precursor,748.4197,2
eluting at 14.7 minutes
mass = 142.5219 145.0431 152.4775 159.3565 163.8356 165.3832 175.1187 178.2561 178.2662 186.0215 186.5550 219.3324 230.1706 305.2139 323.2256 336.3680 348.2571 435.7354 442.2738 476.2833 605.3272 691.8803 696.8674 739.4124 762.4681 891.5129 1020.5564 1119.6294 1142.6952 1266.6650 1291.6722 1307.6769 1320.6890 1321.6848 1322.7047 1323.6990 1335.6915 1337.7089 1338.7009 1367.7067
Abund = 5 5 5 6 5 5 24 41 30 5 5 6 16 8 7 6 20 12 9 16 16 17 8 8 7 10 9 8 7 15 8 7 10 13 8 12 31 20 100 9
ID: ISEK[TMTpro]EEVTTR
Confidence in the match: firm
PTMs: a TMTpro tag on K4
Formula: C57[13C]7H111N15[15N]2O23
Precursor mass error: +2.3 ppm
Cleavages seen: 6 of 9
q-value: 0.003
Source protein: Lamin-B2 (Lmnb2, P21619)
Taxon: Mus musculus
Order not fixed by the main ion series: S2-K4
Marked peaks: 175.1187 is y(1) +R, 476.2833 is y(4) +VTT, 605.3272 is y(5) +E, 691.8803 is y(9)²⁺, 762.4681 is b(4), 891.5129 is b(5) +E, 1020.5564 is b(6) +E, 1119.6294 is b(7) +V, 739.4124 is p-H2O²⁺, 305.2139 is cleaved tag

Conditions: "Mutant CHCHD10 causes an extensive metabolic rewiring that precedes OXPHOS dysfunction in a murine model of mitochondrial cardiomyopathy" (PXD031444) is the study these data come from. Sample organism: Mus musculus. Conditions of this sample: material: heart. Digestion of the proteins employed trypsin. MS2 spectra: HCD, acquired on Orbitrap Fusion Lumos.